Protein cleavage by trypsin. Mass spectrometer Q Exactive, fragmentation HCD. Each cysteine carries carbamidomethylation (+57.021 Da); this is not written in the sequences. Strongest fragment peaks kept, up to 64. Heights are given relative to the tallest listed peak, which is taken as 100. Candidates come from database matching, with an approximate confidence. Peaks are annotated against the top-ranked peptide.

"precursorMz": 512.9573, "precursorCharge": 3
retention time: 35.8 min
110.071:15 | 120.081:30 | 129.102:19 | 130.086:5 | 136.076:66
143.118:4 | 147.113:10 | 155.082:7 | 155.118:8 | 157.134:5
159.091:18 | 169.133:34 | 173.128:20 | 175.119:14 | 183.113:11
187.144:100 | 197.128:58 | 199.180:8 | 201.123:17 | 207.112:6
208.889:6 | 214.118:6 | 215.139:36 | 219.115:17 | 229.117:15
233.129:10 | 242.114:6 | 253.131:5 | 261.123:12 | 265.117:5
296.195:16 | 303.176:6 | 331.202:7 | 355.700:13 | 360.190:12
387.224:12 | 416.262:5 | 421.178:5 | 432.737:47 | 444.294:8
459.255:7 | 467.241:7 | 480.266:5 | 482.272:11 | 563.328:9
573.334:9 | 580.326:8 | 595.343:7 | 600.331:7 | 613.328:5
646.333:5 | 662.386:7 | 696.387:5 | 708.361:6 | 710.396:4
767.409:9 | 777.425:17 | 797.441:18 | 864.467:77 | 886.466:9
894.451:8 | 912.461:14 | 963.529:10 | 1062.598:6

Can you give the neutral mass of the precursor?
1535.850 Da = 3 × (m/z − 1.00728).

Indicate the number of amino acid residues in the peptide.
It has 14 residues.

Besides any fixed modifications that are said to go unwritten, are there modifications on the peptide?
No reportable modification.

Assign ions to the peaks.
y1 +R	175.119
y4 +IVG	444.294
y5 +E	573.334
y6 +H	710.396
y6 2+	355.700
y7 +G	767.409
y8 +P	864.467
y8 2+	432.737
y9 +V	963.529
y9 2+	482.272
y10 +V	1062.598
y11 2+ +P	580.326
y11 3+	387.224
b2 +TI	215.139
b2-H2O	197.128
b3-H2O	360.190
a2	187.144
PG internal	155.082
YP-CO internal	233.129
YP internal	261.123
PVV internal	296.195
imm(H)	110.071
imm(Y)	136.076

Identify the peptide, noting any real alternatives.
{"TIYPVVPGHEIVGR": "99%"}